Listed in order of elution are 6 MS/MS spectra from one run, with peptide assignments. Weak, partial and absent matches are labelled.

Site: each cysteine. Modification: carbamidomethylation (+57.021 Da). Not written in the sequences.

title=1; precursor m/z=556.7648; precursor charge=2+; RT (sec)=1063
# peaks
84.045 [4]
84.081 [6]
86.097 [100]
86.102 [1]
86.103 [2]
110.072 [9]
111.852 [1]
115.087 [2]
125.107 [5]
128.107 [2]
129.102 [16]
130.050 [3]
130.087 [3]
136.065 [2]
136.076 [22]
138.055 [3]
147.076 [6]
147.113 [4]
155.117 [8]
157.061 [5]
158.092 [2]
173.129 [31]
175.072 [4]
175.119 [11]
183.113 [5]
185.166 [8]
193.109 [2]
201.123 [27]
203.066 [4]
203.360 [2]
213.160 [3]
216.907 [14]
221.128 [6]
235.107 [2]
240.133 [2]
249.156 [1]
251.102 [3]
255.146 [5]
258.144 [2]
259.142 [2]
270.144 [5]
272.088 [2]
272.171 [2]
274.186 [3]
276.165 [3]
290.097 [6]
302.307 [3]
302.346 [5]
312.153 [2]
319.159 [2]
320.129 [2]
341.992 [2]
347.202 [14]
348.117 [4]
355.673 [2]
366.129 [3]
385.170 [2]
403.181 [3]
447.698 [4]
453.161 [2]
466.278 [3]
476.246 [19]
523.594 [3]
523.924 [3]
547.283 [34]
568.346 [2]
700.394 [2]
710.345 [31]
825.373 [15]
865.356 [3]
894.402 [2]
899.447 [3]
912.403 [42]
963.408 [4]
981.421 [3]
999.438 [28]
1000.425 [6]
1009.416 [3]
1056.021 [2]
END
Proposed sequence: LSSDYAEATR
Est. probability: 99%
Close rivals: none
Marked peaks:
86.10 → Imm-L/I
912.40 → y8
547.28 → y5
710.35 → y6
173.13 → a2
999.44 → y9
201.12 → b2
136.08 → Imm-Y
476.25 → y4
825.37 → y7
347.20 → y3
175.12 → y1
147.08 → SS-CO internal
290.10 → SSD internal
270.14 → b3-H2O
157.06 → SS-H2O internal
183.11 → b2-H2O
348.12 → SDY-H2O internal
175.07 → SS internal
447.70 → y8-H2O++
203.07 → SD internal
84.05 → Imm-E-H2O
403.18 → b4
981.42 → y9-H2O
276.17 → y2
366.13 → SDY internal
272.09 → SSD-H2O internal
355.67 → y6++
453.16 → SSDY internal
894.40 → y8-H2O
259.14 → y2-NH3
235.11 → YA internal
385.17 → b4-H2O
158.09 → y1-NH3

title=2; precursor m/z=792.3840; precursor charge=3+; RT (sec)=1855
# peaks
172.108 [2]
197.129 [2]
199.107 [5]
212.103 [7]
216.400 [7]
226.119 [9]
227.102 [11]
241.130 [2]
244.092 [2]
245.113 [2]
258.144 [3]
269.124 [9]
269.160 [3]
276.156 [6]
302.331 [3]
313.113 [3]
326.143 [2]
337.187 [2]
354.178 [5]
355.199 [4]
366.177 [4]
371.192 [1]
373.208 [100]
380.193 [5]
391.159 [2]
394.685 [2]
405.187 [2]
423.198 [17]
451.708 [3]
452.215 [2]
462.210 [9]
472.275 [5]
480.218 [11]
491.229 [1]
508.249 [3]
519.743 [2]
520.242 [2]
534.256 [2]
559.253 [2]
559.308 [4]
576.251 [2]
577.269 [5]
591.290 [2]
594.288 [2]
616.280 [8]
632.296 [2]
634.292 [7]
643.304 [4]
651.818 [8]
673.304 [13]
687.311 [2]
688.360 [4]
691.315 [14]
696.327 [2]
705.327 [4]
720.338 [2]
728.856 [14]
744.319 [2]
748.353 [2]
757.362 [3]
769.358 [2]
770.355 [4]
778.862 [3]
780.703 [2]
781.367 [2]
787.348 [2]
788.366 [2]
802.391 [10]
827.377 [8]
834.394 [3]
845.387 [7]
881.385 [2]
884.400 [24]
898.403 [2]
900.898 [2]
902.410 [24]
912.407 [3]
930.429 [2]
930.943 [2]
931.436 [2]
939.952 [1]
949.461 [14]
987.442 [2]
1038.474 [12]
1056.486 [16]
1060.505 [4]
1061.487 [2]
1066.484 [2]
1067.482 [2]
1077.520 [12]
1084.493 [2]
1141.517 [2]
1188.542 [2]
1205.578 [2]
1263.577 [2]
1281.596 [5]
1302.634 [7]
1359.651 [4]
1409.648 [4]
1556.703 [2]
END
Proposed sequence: MVAPM[Oxidation]LQSNAFGIPGGSPSDSAPK
Est. probability: 45%
Close rivals: M[Oxidation]VAPMLQSNAFGIPGGSPSDSAPK (10%); something else (45%)
The doubt is over which residue is modified.
Marked peaks for the first candidate:
884.40 → y10-H2O
902.41 → y10
423.20 → y9++
827.38 → y9-H2O
845.39 → y9
770.36 → b7-NH3
451.71 → y10++
1188.54 → b11-H2O
769.36 → b7-H2O
1263.58 → b12
394.69 → y8++
788.37 → y8
491.23 → y11-H2O++

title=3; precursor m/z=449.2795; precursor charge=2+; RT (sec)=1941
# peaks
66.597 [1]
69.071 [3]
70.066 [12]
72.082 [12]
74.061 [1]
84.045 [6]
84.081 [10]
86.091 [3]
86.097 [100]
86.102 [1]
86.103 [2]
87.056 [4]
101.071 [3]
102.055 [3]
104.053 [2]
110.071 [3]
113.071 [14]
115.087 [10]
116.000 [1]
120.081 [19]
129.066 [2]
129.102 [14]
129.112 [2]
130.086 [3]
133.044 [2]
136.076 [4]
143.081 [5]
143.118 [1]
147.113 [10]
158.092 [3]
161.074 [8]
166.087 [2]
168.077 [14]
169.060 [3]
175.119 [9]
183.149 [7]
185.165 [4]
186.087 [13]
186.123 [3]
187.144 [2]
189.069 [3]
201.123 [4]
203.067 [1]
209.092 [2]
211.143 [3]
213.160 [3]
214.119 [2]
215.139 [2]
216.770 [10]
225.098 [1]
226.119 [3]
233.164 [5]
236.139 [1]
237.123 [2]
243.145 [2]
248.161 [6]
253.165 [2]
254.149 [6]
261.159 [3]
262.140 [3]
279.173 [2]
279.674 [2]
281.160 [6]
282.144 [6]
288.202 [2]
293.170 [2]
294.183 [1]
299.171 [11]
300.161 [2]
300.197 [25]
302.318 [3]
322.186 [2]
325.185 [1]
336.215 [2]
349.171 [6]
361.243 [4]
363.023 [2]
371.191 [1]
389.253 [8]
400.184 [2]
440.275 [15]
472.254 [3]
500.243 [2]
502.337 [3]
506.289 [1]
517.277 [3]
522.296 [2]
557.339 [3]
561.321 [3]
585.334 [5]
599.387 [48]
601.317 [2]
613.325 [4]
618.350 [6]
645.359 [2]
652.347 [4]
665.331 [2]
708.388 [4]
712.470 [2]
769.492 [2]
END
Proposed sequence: QGIPITIR
Est. probability: 99%
Close rivals: none
Marked peaks:
86.10 → Imm-L/I
599.39 → y5
300.20 → y5++
440.28 → p-H2O++
168.08 → b2-H2O
186.09 → b2
70.07 → Imm-P
299.17 → b3
175.12 → y1
389.25 → y3
183.15 → IP-CO internal
281.16 → b3-H2O
282.14 → b3-NH3
84.05 → Imm-Q-NH3
211.14 → IP internal
101.07 → a1
502.34 → y4
158.09 → a2
169.06 → b2-NH3
288.20 → y2
215.14 → IT internal
129.11 → Imm-R
712.47 → y6
187.14 → IT-CO internal
769.49 → y7
74.06 → Imm-T

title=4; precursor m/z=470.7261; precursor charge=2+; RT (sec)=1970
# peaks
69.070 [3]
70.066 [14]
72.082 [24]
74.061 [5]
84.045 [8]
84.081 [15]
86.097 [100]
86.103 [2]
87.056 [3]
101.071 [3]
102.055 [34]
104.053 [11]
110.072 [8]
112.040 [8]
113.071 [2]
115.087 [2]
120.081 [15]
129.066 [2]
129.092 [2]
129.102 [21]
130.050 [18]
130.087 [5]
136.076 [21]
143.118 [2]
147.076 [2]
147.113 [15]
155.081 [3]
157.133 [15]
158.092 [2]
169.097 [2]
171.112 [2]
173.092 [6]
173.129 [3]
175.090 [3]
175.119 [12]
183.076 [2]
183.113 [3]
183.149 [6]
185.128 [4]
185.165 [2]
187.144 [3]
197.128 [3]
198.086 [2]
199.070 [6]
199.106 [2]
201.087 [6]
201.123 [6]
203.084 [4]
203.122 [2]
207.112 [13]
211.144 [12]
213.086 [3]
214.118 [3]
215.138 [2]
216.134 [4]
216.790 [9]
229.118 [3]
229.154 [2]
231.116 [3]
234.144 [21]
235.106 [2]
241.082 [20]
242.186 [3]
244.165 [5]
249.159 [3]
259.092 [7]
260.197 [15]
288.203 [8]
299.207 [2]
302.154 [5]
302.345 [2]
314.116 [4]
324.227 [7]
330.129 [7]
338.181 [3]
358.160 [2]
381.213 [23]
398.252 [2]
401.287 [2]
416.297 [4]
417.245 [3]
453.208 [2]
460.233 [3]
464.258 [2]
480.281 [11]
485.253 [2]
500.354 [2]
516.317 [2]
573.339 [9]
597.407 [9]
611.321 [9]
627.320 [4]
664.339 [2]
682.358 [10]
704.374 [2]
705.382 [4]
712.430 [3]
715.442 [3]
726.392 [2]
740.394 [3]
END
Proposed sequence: [Acetyl]-SEAMVFSK
Est. probability: 99%
Close rivals: none
Marked peaks:
102.06 → a1
72.08 → Imm-V
381.21 → y3
129.10 → y1-H2O
234.14 → y2
241.08 → b2-H2O
130.05 → b1
120.08 → Imm-F
84.08 → Imm-K-NH3
147.11 → y1
104.05 → Imm-M
480.28 → y4
682.36 → y6
611.32 → y5
84.05 → Imm-E-H2O
330.13 → b3
259.09 → b2
130.09 → y1-NH3
302.15 → AMV internal
216.13 → y2-H2O

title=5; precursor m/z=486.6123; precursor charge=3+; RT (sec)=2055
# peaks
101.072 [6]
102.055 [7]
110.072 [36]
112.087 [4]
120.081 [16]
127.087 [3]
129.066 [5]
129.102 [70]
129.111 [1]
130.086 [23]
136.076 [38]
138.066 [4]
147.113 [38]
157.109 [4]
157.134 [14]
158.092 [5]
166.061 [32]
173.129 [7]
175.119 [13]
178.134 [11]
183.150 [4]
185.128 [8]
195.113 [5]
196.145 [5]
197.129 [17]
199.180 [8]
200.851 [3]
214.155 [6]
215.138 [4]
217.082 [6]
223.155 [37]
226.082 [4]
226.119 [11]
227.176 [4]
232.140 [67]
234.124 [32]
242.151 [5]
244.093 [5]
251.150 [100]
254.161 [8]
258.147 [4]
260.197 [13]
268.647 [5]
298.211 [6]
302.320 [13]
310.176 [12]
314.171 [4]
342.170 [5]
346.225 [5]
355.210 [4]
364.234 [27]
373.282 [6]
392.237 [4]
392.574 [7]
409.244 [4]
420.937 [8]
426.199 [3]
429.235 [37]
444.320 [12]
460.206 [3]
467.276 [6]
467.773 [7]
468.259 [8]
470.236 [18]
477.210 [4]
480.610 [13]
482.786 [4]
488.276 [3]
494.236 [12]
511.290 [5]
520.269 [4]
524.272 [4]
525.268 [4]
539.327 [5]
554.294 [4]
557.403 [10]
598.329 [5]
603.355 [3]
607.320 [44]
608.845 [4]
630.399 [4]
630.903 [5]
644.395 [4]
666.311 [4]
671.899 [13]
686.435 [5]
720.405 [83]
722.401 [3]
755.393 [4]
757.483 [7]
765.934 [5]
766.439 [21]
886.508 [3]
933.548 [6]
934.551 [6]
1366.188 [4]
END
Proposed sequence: QLSDKEAEIALLK
Est. probability: 90%
Close rivals: none
Marked peaks:
129.10 → y1-H2O
147.11 → y1
130.09 → y1-NH3
480.61 → p-H2O+++
260.20 → y2
444.32 → y4
557.40 → y5
102.06 → Imm-E
757.48 → y7
214.16 → a2
373.28 → y3
101.07 → a1
342.17 → b6-H2O++
242.15 → b2
608.85 → y11++
554.29 → b5-H2O
426.20 → b4-H2O
Likely also present: RPTDKPLRLPIQDVYK (4+), giving b2 254.16, y2 310.18, b3 355.21, y3 409.24, b4 470.24, y4 524.27, b5 598.33

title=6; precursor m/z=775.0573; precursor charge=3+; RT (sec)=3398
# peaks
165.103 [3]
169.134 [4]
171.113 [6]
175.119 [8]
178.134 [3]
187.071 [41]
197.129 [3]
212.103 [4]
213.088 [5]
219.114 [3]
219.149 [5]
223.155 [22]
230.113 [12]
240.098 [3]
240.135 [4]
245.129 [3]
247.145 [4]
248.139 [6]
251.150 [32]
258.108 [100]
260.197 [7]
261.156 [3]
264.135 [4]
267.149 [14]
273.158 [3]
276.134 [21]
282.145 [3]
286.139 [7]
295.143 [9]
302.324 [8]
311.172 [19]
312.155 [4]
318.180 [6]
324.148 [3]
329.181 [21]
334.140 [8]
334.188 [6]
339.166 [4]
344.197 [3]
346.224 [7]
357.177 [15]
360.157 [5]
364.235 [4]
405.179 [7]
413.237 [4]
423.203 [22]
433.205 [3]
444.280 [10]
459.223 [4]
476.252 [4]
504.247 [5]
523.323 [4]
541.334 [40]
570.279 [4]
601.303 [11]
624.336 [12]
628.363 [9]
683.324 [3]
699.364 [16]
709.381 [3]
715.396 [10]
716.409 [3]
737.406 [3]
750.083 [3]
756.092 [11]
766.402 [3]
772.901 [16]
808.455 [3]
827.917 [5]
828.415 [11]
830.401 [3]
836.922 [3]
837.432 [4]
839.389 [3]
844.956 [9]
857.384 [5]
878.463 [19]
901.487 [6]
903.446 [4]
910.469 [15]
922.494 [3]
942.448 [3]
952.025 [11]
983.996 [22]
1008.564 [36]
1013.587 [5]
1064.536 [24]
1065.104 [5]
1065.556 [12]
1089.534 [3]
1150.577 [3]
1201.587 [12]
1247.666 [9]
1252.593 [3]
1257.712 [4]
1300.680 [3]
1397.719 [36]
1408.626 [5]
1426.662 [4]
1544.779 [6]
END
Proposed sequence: ADAVFFQFPVHWYSSPPSLK
Est. probability: 99%
Close rivals: none
Marked peaks:
258.11 → b3
187.07 → b2
541.33 → y5
1397.72 → y12
1064.54 → y9
984.00 → y16++
423.20 → FFQ internal
329.18 → a4
276.13 → FQ internal
878.46 → y8
699.36 → y12++
772.90 → y13++
910.47 → y15++
357.18 → b4
267.15 → FF-CO internal
1201.59 → y10
230.11 → a3
828.42 → y14-NH3++
601.30 → y10++
444.28 → y4
715.40 → y7
628.36 → y6
295.14 → FF internal
286.14 → DAV internal
260.20 → y2
248.14 → FQ-CO internal
318.18 → AVF internal
334.19 → PVH internal
1544.78 → y13
171.11 → AV internal
219.15 → VF-CO internal
504.25 → b5
827.92 → y14-H2O++
523.32 → y5-H2O
169.13 → PV-CO internal
247.15 → VF internal
476.25 → a5
264.14 → SPP-H2O internal
339.17 → b4-H2O
324.15 → HW internal
1300.68 → y11
240.10 → b3-H2O
433.21 → DAVF internal
245.13 → FP internal
282.15 → SPP internal
197.13 → PV internal
839.39 → b14-H2O++
344.20 → FPV internal
836.92 → y14++

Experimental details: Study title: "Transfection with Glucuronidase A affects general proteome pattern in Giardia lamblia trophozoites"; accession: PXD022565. Organism: Giardia duodenalis assemblage B. The study tests how stable transfection with a plasmid expressing a foreign gene (E. coli glucuronidase A, GusA, with a puromycin resistance marker) changes the whole proteome of Giardia lamblia WBC6 trophozoites. Untransfected and GusA-transfected trophozoites were compared by label-free shotgun proteomics with three biological replicates each and three repeat injections. The sample: strain: WBC6; material: trophozoites; genotype: wild type (untransfected); medium: modified TYI-S-33. The proteins underwent trypsin digestion. Instrument = Q Exactive HF; fragmentation = HCD.